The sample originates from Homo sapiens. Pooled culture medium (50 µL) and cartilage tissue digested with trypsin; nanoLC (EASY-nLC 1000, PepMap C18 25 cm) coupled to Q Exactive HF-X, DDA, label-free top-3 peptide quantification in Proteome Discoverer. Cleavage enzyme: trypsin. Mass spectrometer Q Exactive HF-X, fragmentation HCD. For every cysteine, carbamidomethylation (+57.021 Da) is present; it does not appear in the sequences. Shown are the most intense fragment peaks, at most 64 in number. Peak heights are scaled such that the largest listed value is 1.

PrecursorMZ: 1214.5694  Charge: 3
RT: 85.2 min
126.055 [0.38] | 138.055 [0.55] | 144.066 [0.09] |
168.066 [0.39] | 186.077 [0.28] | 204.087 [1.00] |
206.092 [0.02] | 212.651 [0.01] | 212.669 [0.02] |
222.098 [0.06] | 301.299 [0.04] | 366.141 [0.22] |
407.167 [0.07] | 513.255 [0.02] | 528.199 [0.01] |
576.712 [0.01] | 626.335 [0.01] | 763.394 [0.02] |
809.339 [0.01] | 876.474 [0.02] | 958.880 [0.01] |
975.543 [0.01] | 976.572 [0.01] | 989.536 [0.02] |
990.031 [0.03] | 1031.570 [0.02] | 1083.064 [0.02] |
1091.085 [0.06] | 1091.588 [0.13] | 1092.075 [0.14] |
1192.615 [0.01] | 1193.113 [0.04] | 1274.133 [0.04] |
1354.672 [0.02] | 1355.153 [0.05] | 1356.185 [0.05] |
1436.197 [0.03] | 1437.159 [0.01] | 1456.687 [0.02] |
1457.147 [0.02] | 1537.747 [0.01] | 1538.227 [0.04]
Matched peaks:
- y4, 513.255
- y5 +L, 626.335
- y6 +H, 763.394
- y7 +L, 876.474
- y8 +V, 975.543
- HexNAc fragment oxonium, 138.055
- HexNAc fragment oxonium, 144.066
- HexNAc-2H2O oxonium, 168.066
- HexNAc-H2O oxonium, 186.077
- HexNAc oxonium, 204.087
- HexHexNAc oxonium, 366.141
- Y0 2+, 989.536
- Y1 2+, 1091.085
- Y2 2+, 1192.615
- Y4 2+, 1354.672
- Y0 2+ isotope, 990.031
- Y1 2+ isotope, 1091.588
- Y2 2+ isotope, 1193.113
Top candidate: NSFN[Glycan:HexNAc5Hex4]ISNLLVLHLSHNR (fairly confident)
Modifications: an N-glycan of composition HexNAc5Hex4 on N4; Calculated monoisotopic mass: 3640.6626 Da; Backbone bonds with an ion: 5 of 16; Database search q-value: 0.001; Protein match: Prolargin (PRELP, P51888); Observed mass: 3640.686 Da; Stretches of unproven order: N1-L9, S14-R17